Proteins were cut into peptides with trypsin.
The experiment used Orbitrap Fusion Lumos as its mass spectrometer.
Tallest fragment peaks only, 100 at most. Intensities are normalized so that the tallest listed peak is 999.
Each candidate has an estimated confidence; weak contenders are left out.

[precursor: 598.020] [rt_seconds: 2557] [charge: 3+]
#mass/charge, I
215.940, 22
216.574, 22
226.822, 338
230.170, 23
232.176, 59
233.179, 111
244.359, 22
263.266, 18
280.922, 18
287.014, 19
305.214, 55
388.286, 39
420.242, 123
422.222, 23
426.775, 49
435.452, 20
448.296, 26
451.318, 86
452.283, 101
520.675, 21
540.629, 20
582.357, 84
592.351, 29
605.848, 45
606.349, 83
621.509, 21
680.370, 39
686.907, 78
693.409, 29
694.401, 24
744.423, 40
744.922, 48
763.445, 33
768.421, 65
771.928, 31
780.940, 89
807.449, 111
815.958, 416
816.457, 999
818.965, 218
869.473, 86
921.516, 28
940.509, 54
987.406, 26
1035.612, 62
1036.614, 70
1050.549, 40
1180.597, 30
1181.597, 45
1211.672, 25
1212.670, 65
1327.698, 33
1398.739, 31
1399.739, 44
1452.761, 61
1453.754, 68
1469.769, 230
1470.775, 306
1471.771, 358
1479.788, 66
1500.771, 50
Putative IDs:
#1 [TMTpro]-DK[TMTpro]ATGEMK[TMTpro] | 0.90
Modifications: a TMTpro tag on the N-terminus, a TMTpro tag on K2 and a TMTpro tag on K8; Formula: C59[13C]21H137N13[15N]6O23S; Intensity explained: 13%; Backbone bonds with an ion: 6 of 7; Residues whose order the peaks leave open: G5-E6
What each peak is:
| m/z | ion |
|---|---|
| 420.242 | b1 |
| 869.473 | y5 |
| 451.318 | y1 |
| 582.357 | y2 |
| 686.907 | y7++ |
| 768.421 | y4 |
| 305.214 | whole tag |
| 940.509 | y6 |
| 426.775 | b2++ |
| 605.848 | b6++ |